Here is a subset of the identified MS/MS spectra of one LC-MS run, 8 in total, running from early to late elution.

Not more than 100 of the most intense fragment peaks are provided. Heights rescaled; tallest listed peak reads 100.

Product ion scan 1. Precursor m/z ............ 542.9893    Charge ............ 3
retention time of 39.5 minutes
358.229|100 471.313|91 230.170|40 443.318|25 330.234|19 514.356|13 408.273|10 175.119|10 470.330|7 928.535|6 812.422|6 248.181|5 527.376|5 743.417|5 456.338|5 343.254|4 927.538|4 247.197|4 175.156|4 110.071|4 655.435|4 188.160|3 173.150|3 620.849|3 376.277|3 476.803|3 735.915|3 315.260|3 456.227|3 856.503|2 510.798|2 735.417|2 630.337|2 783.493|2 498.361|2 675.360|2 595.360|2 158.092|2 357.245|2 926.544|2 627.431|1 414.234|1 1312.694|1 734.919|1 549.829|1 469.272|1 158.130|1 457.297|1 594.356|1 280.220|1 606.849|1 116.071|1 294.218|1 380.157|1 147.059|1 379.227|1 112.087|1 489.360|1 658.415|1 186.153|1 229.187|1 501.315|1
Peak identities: y(1) +R = 175.119 | y(4) +NIV = 501.315 | y(5) +C[+71.0371] = 675.360 | y(6) +H = 812.422 | b(1)^2 +[+229.1629]-K[+229.1629] = 294.218 | b(3)^2 +LD = 408.273 | b(4)^2 +H = 476.803 | b(6)^2 +C[+71.0371]N = 620.849 | y(1)-17 = 158.092 | immonium H = 110.071 | immonium R-17 = 112.087 | tag ion = 230.170
Rank 1: [+229.1629]-K[+229.1629]LDHC[+71.0371]NIVR
Estimated probability: 90%

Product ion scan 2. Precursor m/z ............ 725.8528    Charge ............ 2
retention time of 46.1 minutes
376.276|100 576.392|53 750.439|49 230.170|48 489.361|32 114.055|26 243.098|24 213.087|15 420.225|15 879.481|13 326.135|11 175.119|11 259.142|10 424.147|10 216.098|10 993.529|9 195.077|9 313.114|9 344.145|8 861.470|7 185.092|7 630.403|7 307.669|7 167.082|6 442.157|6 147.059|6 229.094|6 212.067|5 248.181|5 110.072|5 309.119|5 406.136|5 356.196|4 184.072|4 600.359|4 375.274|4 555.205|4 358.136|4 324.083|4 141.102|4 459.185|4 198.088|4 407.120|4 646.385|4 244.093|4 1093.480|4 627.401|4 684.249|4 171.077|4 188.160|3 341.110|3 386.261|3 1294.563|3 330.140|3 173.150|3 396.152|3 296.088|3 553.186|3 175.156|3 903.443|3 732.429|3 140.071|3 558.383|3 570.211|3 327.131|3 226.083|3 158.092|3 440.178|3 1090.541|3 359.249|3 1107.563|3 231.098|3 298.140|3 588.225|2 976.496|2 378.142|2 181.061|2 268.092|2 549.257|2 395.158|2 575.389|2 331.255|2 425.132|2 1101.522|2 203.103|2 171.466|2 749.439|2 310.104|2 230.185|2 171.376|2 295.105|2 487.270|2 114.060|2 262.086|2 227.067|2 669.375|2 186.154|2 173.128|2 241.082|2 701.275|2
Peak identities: y(1) +K[+229.1629] = 376.276 | y(2) +I = 489.361 | y(3) +S = 576.392 | y(4) +C[+71.0371] = 750.439 | y(5) +E = 879.481 | y(6) +N = 993.529 | y(7) +N = 1107.563 | b(1) +[+42.0106]-A = 114.055 | b(2) +E = 243.098 | b(3) +T = 344.145 | b(6) +NNE = 701.275 | y(1)-17 = 359.249 | y(3)-18 = 558.383 | y(4)-18 = 732.429 | y(5)-18 = 861.470 | y(6)-17 = 976.496 | y(7)-17 = 1090.541 | b(3)-18 = 326.135 | b(4)-18 = 440.178 | b(5)-17 = 555.205 | b(6)-17 = 684.249 | internal TN-18 = 198.088 | internal ET-28 = 203.103 | internal ET-18 = 213.087 | internal TN = 216.098 | internal NE-18 = 226.083 | internal NN = 229.094 | internal ET = 231.098 | internal NE = 244.093 | internal C[+71.0371]S = 262.086 | internal TNN = 330.140 | internal NNE = 358.136 | internal ETNN = 459.185 | tag ion = 230.170
Rank 1: [+42.0106]-AETNNEC[+71.0371]SIK[+229.1629]
Estimated probability: 90%
Species: Homo sapiens

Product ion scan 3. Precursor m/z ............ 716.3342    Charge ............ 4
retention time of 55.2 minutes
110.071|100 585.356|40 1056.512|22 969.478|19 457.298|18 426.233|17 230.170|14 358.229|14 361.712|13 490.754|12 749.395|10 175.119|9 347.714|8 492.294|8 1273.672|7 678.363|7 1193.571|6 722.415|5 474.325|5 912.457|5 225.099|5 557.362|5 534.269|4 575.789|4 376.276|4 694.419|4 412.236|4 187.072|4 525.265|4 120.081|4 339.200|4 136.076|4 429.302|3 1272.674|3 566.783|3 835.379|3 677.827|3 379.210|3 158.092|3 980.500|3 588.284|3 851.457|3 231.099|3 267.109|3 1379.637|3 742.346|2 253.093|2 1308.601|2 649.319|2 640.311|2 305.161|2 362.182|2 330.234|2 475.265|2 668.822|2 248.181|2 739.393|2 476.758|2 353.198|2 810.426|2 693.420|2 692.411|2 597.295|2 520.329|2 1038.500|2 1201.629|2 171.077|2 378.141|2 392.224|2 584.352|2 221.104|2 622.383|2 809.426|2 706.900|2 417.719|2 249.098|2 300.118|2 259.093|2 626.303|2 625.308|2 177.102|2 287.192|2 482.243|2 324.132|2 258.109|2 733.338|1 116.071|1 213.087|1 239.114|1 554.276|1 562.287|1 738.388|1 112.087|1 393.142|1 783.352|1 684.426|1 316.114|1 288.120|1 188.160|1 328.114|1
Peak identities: y(1) +R = 175.119 | y(3) +GF = 379.210 | y(4) +L = 492.294 | y(6) +GE = 678.363 | y(7) +A = 749.395 | y(8) +Y = 912.457 | y(9) +G = 969.478 | y(10) +S = 1056.512 | y(11) +H = 1193.571 | y(11)^2 = 597.295 | y(12) +D = 1308.601 | y(13) +A = 1379.637 | y(15)^2 +GE = 783.352 | b(1) +[TMT6plex]-Q = 358.229 | b(2) +V = 457.298 | b(3) +Q = 585.356 | b(4) +H = 722.415 | b(4)^2 = 361.712 | b(5) +E = 851.457 | b(5)^2 = 426.233 | b(6) +E = 980.500 | b(6)^2 = 490.754 | b(7)^2 +S = 534.269 | b(9)^2 +TE = 649.319 | b(10)^2 +G = 677.827 | b(11)^2 +E = 742.346 | b(13)^2 +AD = 835.379 | y(1)-17 = 158.092 | y(2)-17 = 305.161 | y(3)-17 = 362.182 | y(4)-17 = 475.265 | y(10)-18 = 1038.500 | y(11)-18^2 = 588.284 | b(4)-17^2 = 353.198 | b(5)-17^2 = 417.719 | b(6)-17^2 = 482.243 | b(7)-18^2 = 525.265 | b(8)-18^2 = 575.789 | b(9)-18^2 = 640.311 | b(10)-18^2 = 668.822 | b(11)-18^2 = 733.338 | a(1) = 330.234 | a(2) = 429.302 | a(3) = 557.362 | a(4) = 694.419 | internal EG = 187.072 | internal TE-18 = 213.087 | internal HS = 225.099 | internal TE = 231.099 | internal HE-28 = 239.114 | internal HE-18 = 249.098 | internal DH = 253.093 | internal GEA = 258.109 | internal EE = 259.093 | internal HE = 267.109 | internal TEG = 288.120 | internal EGE = 316.114 | internal ADH = 324.132 | immonium H = 110.071 | immonium R-17 = 112.087 | immonium F = 120.081 | immonium Y = 136.076 | tag ion = 230.170
Rank 1: [TMT6plex]-QVQHEESTEGEADHSGYAGELGFR
Estimated probability: 99%
Bond coverage: 20 of 23
Species: Homo sapiens

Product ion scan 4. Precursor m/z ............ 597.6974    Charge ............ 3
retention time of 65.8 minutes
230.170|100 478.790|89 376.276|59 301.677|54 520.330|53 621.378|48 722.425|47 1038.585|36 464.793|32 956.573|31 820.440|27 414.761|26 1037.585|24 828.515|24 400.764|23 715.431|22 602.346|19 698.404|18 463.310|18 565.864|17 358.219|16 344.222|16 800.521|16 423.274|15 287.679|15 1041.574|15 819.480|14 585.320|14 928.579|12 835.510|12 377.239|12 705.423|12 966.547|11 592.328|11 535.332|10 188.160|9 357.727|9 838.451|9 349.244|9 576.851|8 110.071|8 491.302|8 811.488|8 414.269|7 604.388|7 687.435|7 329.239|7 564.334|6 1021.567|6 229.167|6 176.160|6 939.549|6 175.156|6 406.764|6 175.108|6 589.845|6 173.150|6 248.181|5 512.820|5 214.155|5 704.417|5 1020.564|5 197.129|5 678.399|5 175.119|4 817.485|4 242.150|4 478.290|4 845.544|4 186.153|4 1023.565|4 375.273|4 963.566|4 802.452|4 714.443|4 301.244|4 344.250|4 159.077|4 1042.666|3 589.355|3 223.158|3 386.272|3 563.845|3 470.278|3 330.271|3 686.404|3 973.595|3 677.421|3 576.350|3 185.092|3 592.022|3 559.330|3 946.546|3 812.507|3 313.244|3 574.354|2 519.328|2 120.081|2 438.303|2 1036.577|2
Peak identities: y(1) +K[TMT6plex] = 376.276 | y(2) +S = 463.310 | y(3) +G = 520.330 | y(4) +T = 621.378 | y(5) +T = 722.425 | y(6) +I = 835.510 | y(7) +Q = 963.566 | b(1) +[TMT6plex]-R = 386.272 | b(3) +SE = 602.346 | b(3)^2 = 301.677 | b(4) +I = 715.431 | b(4)^2 = 358.219 | b(5) +I = 828.515 | b(5)^2 = 414.761 | b(6) +Q = 956.573 | b(6)^2 = 478.790 | b(7)^2 +I = 535.332 | y(5)-18 = 704.417 | y(7)-17 = 946.546 | b(3)-17 = 585.320 | b(4)-17 = 698.404 | b(5)-17 = 811.488 | b(6)-17 = 939.549 | b(6)-17^2 = 470.278 | b(8)-18^2 = 576.851 | a(3) = 574.354 | a(4) = 687.435 | a(5) = 800.521 | a(6) = 928.579 | p-17^3 = 592.022 | internal TG = 159.077 | internal IQ-28 = 214.155 | internal IQ = 242.150 | tag ion = 230.170
Rank 1: [TMT6plex]-RSEIIQITTGSK[TMT6plex]
Estimated probability: 99%
Bond coverage: 10 of 11
Species: Homo sapiens

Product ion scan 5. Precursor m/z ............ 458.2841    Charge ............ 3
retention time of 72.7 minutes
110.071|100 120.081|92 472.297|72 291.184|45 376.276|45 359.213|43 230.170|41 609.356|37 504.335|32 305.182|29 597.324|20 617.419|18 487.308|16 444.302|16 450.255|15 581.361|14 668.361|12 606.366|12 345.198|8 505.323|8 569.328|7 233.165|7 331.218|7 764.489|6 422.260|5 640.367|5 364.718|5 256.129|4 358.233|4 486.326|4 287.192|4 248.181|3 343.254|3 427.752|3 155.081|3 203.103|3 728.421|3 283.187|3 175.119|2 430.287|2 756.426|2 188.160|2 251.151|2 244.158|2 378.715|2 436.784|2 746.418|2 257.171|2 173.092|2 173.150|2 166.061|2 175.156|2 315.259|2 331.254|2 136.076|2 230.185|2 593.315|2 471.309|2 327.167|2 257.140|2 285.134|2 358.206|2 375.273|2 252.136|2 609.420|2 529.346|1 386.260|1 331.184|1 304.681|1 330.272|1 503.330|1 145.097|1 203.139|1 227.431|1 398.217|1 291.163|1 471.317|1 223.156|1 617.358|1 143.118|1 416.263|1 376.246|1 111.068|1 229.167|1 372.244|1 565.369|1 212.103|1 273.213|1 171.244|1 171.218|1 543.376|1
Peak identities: y(1) +K[TMT6plex] = 376.276 | y(2) +Q = 504.335 | y(3) +L = 617.419 | y(4) +F = 764.489 | b(1) +[TMT6plex]-E = 359.213 | b(2) +L = 472.297 | b(3) +H = 609.356 | b(3)^2 = 305.182 | b(4) +F = 756.426 | b(4)^2 = 378.715 | y(2)-18 = 486.326 | y(2)-17 = 487.308 | y(2)-17^2 = 244.158 | a(1) = 331.218 | a(2) = 444.302 | a(3) = 581.361 | internal LH-28 = 223.156 | internal LH = 251.151 | internal HF-28 = 257.140 | internal HF = 285.134 | internal LHF = 398.217 | immonium H = 110.071 | immonium F = 120.081 | tag ion = 230.170
Rank 1: [TMT6plex]-ELHFLQK[TMT6plex]
Estimated probability: 98%
Bond coverage: 6 of 6
Species: Homo sapiens

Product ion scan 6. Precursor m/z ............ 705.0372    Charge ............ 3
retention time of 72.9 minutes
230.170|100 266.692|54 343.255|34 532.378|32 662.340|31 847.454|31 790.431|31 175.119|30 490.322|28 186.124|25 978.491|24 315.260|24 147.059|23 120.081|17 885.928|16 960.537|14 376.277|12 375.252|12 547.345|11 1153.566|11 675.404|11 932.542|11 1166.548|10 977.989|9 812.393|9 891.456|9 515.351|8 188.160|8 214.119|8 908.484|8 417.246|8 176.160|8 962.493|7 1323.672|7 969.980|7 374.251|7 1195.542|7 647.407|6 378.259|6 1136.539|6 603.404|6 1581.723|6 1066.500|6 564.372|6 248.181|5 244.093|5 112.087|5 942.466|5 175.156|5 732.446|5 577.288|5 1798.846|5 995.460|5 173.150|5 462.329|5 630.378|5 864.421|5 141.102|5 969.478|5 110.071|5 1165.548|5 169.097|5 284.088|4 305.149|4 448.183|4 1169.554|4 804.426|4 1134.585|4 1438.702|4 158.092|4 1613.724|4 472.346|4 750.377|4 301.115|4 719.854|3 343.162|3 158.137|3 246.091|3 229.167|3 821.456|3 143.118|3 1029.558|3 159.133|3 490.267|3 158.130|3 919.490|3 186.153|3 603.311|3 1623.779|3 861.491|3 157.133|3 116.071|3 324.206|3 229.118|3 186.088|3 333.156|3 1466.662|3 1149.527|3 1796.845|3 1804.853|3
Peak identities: y(1) +R = 175.119 | y(2) +K[+229.1629] = 532.378 | y(2)^2 = 266.692 | y(3) +D = 647.407 | y(3)^2 = 324.206 | y(4) +C[+71.0371] = 821.456 | y(5) +S = 908.484 | y(6)^2 +A = 490.267 | y(7) +C[+71.0371] = 1153.566 | y(7)^2 = 577.288 | y(9) +GL = 1323.672 | y(9)^2 = 662.340 | y(10) +D = 1438.702 | y(10)^2 = 719.854 | y(12) +GQ = 1623.779 | y(12)^2 = 812.393 | y(13)^2 +F = 885.928 | b(1) +[+229.1629]-L = 343.255 | b(2) +F = 490.322 | b(3) +G = 547.345 | b(4) +Q = 675.404 | b(5) +D = 790.431 | b(6) +G = 847.454 | b(7) +L = 960.537 | b(8) +C[+71.0371] = 1134.585 | b(12) = 1581.723 | y(1)-17 = 158.092 | y(2)-17 = 515.351 | y(3)-17 = 630.378 | y(4)-17 = 804.426 | y(5)-17 = 891.456 | y(6)-17 = 962.493 | y(7)-17 = 1136.539 | a(1) = 315.260 | a(2) = 462.329 | a(7) = 932.542 | internal GQ = 186.088 | internal QD = 244.093 | internal C[+71.0371]A = 246.091 | internal GQD = 301.115 | internal FGQ = 333.156 | internal FGQD = 448.183 | immonium R-17 = 112.087 | immonium F = 120.081 | tag ion = 230.170
Rank 1: [+229.1629]-LFGQDGLC[+71.0371]ASC[+71.0371]DK[+229.1629]R
Estimated probability: 90%
Species: Homo sapiens

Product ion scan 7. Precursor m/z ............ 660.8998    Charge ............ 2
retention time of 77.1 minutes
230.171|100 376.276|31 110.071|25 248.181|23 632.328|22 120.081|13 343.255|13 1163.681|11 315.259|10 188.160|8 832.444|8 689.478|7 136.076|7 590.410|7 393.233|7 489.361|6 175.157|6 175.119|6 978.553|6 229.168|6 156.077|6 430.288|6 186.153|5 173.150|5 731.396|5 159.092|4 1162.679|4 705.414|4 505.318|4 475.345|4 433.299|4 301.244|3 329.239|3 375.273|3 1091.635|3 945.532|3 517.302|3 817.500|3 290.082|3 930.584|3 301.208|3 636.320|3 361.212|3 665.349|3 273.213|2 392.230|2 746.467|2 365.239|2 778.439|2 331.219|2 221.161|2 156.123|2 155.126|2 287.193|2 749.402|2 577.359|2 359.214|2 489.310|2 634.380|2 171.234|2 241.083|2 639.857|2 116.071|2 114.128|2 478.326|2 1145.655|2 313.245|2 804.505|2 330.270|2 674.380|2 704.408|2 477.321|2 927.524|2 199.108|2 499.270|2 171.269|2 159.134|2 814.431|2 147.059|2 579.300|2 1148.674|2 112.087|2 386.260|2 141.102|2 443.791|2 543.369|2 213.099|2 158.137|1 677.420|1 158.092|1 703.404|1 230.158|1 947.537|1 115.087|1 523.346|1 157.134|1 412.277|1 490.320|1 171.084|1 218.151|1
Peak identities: y(1) +K[+229.1629] = 376.276 | y(2) +L = 489.361 | y(3) +T = 590.410 | y(4) +V = 689.478 | y(5) +D = 804.505 | y(6) +C[+71.0371] = 978.553 | b(1) +[+229.1629]-L = 343.255 | b(2) +C[+71.0371] = 517.302 | b(3) +D = 632.328 | b(4) +V = 731.396 | b(5) +T = 832.444 | b(6) +L = 945.532 | b(5)-18 = 814.431 | b(6)-18 = 927.524 | a(1) = 315.259 | a(2) = 489.310 | a(4) = 703.404 | tag ion = 230.171
Rank 1: [+229.1629]-LC[+71.0371]DVTLK[+229.1629]
Estimated probability: 90%

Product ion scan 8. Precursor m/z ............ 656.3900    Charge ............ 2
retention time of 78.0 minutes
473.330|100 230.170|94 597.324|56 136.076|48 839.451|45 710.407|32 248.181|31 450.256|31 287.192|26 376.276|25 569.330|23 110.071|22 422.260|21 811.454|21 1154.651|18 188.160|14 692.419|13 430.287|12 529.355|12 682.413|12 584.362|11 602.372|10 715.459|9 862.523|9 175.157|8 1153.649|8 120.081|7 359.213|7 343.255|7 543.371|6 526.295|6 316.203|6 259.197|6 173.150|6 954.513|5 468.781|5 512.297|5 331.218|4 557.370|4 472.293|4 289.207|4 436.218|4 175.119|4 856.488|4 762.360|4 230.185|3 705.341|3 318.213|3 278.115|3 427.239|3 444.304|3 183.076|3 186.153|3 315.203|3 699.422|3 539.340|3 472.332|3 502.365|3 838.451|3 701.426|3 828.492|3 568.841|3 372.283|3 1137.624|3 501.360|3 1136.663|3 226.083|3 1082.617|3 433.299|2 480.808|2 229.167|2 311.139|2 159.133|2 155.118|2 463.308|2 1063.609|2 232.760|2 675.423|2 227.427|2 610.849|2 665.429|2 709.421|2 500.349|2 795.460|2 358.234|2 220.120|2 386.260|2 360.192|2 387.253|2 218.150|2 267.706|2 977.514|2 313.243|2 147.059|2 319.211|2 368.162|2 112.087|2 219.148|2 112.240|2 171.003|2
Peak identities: y(1) +K[TMT6plex] = 376.276 | y(2) +P = 473.330 | y(3) +E = 602.372 | y(4) +L = 715.459 | y(4)^2 = 358.234 | y(5) +F = 862.523 | b(1) +[TMT6plex]-G = 287.192 | b(2) +Y = 450.256 | b(3) +F = 597.324 | b(4) +L = 710.407 | b(5) +E = 839.451 | y(3)-18 = 584.362 | a(1) = 259.197 | a(2) = 422.260 | a(3) = 569.330 | a(4) = 682.413 | a(5) = 811.454 | internal YF = 311.139 | immonium F = 120.081 | immonium Y = 136.076 | tag ion = 230.170
Rank 1: [TMT6plex]-GYFLEPK[TMT6plex]
Estimated probability: 99%
Bond coverage: 6 of 6
Species: Homo sapiens

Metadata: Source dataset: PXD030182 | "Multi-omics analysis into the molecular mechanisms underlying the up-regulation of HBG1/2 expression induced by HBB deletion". The sample originates from Homo sapiens. Sample conditions: strain: HUDEP2; material: cells; mixed conditions: wild type and HBB knockout. Protease used: trypsin. Acquired on LTQ Orbitrap with HCD.